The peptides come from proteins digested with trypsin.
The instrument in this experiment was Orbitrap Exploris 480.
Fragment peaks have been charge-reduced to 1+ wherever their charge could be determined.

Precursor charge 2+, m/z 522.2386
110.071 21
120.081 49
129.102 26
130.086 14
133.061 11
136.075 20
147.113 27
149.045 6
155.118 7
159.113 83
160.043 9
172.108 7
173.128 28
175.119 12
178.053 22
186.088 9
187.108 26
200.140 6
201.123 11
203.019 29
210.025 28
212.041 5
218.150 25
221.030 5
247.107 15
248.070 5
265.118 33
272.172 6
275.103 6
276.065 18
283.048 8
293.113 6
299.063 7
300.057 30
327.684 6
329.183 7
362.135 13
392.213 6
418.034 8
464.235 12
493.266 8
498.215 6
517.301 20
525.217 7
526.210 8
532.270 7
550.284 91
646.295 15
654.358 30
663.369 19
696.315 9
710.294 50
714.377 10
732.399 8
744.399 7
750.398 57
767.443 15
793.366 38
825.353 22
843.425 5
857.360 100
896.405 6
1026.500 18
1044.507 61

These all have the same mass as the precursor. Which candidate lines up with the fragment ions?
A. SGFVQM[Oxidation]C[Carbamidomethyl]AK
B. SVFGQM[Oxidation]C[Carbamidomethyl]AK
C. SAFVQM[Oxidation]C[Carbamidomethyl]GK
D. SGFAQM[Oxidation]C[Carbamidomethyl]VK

Choose B, SVFGQM[Oxidation]C[Carbamidomethyl]AK. b and y ions that find a matching peak: 3 for A, 6 for B, 1 for C and 1 for D.

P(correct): 99%
Marked peaks: 120.081 is immonium F, 129.102 is y1-H2O, 130.086 is y1-NH3, 147.113 is y1, 159.113 is a2, 187.108 is b2, 200.140 is y2-H2O, 201.123 is y2-NH3, 218.150 is y2, 525.217 is y4, 646.295 is y6-CH4SO, 710.294 is y6, 793.366 is y7-CH4SO, 857.360 is y7